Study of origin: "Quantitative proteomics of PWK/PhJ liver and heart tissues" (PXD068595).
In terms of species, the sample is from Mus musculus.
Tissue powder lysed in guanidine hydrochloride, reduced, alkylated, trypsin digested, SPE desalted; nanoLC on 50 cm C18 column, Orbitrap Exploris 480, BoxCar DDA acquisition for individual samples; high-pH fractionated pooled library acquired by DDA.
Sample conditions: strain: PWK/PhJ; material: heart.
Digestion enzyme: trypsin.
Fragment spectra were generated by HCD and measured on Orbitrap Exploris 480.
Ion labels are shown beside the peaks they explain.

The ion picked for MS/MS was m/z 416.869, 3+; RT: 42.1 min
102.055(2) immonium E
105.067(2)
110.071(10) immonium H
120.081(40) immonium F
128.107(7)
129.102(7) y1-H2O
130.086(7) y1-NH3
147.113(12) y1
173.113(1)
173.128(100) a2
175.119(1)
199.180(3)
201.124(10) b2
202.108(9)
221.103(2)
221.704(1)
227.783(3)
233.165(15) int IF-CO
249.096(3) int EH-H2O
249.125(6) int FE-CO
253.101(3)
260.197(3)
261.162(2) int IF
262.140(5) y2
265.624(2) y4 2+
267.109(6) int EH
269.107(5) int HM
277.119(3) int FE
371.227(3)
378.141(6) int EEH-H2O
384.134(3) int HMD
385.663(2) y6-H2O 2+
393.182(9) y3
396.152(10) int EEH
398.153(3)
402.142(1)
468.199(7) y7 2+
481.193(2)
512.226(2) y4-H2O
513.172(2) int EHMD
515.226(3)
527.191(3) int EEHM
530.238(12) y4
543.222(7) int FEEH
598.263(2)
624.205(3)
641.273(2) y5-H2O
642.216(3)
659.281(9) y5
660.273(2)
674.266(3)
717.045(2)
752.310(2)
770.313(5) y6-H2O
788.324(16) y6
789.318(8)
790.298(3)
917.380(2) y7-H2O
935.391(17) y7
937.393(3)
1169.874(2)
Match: SIIFEEHMDK [99%]
Monoisotopic mass: 1247.5856 Da; Explained intensity: 81%; Backbone bonds with an ion: 8 of 9; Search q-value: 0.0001; Protein's organism: Mus musculus; Neutral mass: 1247.585 Da; Residues the ladder does not order: S1-I2